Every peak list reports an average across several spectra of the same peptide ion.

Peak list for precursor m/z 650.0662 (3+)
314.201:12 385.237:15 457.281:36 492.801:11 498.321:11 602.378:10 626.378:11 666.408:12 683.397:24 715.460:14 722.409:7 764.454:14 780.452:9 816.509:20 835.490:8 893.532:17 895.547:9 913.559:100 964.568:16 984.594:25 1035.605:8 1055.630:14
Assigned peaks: b3 (314.201) | b4 (385.237) | y8(2+) (457.281) | y9(2+) (492.801) | b5 (498.321) | y5 (602.378) | b6 (626.378) | internal PTLQLL (666.408) | b7 (683.397) | y6 (715.460) | b8 (780.452) | y7 (816.509) | b9 (893.532) | y8-18 (895.547) | y8 (913.559) | b10 (964.568) | y9 (984.594) | b11 (1035.605) | y10 (1055.630)
Interpretation: SLLALQGPLAAPTLQLLTK
ID confidence: 99%
Modified residues: none; Formula: C90H158N22O25; Backbone bonds with an ion: 12 of 18; Residues whose order the peaks leave open: S1-L3, Q15-K19

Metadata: Sample organism: Zea mays. The spectra were recorded with CID fragmentation.